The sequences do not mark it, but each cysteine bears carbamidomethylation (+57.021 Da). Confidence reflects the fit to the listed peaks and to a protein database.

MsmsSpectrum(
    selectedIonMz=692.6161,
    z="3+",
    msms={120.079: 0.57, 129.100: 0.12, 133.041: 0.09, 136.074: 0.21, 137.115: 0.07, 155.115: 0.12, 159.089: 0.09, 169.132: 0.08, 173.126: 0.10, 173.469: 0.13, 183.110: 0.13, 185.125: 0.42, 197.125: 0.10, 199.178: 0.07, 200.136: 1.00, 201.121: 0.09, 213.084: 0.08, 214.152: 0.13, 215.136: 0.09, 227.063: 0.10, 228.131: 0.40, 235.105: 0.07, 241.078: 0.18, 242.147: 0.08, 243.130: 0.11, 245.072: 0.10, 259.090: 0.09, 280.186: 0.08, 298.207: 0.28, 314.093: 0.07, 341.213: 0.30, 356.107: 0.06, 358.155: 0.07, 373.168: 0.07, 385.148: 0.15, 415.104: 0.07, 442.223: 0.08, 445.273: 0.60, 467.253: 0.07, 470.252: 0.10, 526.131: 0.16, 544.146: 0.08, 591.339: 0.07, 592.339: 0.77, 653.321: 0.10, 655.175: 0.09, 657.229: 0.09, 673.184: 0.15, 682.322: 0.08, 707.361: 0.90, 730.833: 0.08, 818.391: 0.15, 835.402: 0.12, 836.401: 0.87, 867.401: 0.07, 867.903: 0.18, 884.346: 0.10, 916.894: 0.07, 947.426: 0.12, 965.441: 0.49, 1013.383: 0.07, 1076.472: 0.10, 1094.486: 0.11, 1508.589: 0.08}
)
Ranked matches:
  NLLEDDS[Phospho]DEEEDFFLR[Label:13C(6)15N(4)], probability 99%
Precursor mass error: -0.9 ppm
From protein: Vesicle-associated membrane protein 4 (VAMP4, O75379)
Residues: 24-39
Protein's organism: Homo sapiens
Stretches of unproven order: N1-L2, D5-D8
Marked peaks: 185.125 -> y1; 298.207 -> y2; 445.273 -> y3; 592.339 -> y4; 707.361 -> y5; 836.401 -> y6; 965.441 -> y7; 1094.486 -> y8; 228.131 -> b2; 341.213 -> b3; 470.252 -> b4; 818.391 -> y6-H2O; 1076.472 -> y8-H2O; 1508.589 -> y12-H3PO4; 884.346 -> b8-H3PO4; 1013.383 -> b9-H3PO4; 200.136 -> a2; 215.136 -> internal LE-CO; 227.063 -> internal ED-H2O; 241.078 -> internal EE-H2O; 243.130 -> internal LE; 245.072 -> internal ED; 259.090 -> internal EE; 358.155 -> internal LED; 120.079 -> F immonium

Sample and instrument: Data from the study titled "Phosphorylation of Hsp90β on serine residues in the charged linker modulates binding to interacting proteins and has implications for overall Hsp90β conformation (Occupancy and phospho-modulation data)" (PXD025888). The sample comes from Homo sapiens. Acquisition was done on Orbitrap Fusion.